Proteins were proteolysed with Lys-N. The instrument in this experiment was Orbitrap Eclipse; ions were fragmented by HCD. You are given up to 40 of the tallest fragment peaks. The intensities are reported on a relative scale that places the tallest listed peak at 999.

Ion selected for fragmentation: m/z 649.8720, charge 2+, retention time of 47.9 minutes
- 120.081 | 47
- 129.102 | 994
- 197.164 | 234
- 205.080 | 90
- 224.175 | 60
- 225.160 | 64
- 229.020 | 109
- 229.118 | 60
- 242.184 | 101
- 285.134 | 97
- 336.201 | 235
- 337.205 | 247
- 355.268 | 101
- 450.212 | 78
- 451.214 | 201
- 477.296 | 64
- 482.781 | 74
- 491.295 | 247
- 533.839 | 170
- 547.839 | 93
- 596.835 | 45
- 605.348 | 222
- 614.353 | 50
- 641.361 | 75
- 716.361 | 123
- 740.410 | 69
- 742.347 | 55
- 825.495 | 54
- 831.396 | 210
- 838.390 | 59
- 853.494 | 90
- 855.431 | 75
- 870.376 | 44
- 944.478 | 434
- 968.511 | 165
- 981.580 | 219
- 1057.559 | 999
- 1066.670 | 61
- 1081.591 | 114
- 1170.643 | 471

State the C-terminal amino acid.
That is alanine (A).

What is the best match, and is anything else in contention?
1. KLLLDRGGQIDA, probability 99%

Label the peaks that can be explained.
  205.080 y2
  224.175 b2-H2O
  225.160 b2-NH3
  229.118 int LD
  242.184 b2
  355.268 b3
  482.781 b9-NH3++
  491.295 b9++
  547.839 b10++
  596.835 b11-NH3++
  605.348 b11++
  641.361 precursor-NH3++
  716.361 y7
  831.396 y8
  944.478 y9
  981.580 b9
  1057.559 y10
  1170.643 y11